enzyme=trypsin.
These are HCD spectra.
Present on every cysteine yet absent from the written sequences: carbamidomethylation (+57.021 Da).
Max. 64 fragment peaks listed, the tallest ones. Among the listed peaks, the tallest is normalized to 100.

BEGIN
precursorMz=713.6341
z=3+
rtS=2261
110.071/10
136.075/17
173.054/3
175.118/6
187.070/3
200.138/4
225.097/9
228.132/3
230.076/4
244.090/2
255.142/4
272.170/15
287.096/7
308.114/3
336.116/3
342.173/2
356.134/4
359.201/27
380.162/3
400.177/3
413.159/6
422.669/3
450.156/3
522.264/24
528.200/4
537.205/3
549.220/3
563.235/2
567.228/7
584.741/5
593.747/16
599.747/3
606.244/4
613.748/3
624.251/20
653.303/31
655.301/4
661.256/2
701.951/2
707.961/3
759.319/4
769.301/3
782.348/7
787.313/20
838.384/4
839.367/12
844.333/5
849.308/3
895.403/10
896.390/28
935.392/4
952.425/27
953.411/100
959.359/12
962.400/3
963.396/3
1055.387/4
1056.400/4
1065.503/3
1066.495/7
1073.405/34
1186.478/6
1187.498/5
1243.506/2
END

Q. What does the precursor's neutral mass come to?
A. 2137.880 Da, the result of (m/z minus 1.00728) times 3.

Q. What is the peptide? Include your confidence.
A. HSMGPGGYGDNLGGGQ(deam)MYSPR - high

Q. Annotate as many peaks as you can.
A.
mz,ion
953.41,y9
1073.41,b11
653.30,y5
896.39,y8
359.20,y3
522.26,y4
787.31,b8
624.25,b7
136.08,imm(Y)
593.75,b12 2+
272.17,y2
839.37,y7
959.36,b10
110.07,imm(H)
225.10,b2
567.23,b6
1066.50,y10
287.10,int(GDN)
782.35,y6
413.16,b4
1186.48,b12
175.12,y1
844.33,b9
584.74,b12-H2O 2+
1056.40,b11-H2O M+1
1055.39,b11-H2O
606.24,b7-H2O
230.08,int(DN)
200.14,int(NL-CO)
255.14,y2-NH3
356.13,b3
759.32,a8
935.39,y9-H2O
528.20,b11-H2O 2+
769.30,b8-H2O
537.21,b11 2+
187.07,int(GQ(deam))
228.13,int(NL)
613.75,b13-NH3 2+
173.05,int(GD)
450.16,int(YGDN)
549.22,b6-H2O
707.96,parent-NH3 3+
400.18,int(GDNL)
422.67,b9 2+
336.12,int(YGD)
244.09,int(GGQ(deam))
1243.51,b13
342.17,y3-NH3

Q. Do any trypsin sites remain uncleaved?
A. No site was missed.

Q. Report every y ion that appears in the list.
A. y1, y2, y3, y4, y5, y6, y7, y8, y9 and y10.